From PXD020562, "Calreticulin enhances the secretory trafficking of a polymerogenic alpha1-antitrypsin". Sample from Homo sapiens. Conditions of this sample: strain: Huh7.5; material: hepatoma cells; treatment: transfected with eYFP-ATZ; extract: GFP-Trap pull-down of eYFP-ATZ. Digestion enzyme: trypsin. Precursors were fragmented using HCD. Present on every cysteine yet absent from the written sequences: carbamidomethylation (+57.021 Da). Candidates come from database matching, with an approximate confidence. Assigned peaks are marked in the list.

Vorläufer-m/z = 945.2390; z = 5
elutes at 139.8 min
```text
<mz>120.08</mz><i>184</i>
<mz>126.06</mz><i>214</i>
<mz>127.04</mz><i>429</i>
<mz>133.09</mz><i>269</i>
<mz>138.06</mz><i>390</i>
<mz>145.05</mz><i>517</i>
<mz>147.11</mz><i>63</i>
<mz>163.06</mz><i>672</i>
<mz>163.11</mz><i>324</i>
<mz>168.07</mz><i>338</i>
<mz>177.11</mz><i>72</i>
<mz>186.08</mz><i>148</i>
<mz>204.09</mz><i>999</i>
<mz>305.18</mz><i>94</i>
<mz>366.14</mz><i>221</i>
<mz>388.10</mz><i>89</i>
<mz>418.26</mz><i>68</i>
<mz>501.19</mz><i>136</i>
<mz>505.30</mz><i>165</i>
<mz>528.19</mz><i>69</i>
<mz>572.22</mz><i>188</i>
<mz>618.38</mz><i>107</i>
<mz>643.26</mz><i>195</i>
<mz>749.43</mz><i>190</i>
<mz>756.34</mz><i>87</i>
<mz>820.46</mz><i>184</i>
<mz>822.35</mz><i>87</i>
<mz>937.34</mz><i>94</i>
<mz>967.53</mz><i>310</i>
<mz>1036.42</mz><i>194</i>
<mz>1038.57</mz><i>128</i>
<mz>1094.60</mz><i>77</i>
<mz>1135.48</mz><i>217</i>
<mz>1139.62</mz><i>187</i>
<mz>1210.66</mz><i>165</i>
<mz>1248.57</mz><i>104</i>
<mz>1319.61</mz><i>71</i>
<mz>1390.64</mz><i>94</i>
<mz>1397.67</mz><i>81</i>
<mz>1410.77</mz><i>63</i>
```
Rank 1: no reliable match